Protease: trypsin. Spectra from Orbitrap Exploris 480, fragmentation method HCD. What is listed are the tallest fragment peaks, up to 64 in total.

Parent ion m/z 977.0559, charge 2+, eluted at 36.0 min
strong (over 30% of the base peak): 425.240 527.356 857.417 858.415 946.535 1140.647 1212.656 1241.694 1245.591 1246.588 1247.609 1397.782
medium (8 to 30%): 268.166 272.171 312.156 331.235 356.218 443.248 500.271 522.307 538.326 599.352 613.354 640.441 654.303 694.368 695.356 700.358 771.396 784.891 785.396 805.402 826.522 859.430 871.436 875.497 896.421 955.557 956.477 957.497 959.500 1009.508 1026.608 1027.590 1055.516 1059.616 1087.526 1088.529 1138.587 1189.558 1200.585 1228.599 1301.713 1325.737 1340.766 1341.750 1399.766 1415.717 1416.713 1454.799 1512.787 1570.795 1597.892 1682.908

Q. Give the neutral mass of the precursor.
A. 1952.097 Da; that is (m/z − 1.00728) times 2.

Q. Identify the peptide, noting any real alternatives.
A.
1. LIESLGVTNAEWLPVAIK [0.99]

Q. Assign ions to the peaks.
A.
ion	m/z
int. PVA	268.17
y3	331.24
b3	356.22
b4-18	425.24
b4	443.25
y5	527.36
b5-18	538.33
b6	613.35
y6	640.44
y7	826.52
y8	955.56
y9	1026.61
y10	1140.65
y11	1241.69
y12	1340.77
y13	1397.78
y15	1597.89
Probable second peptide in the scan: FGGPIGDVRDPETGLGIGTMVYGDFSIR (3+, m/z 976.15): y4 522.31, y7 857.42, y9 1087.53, y11 1245.59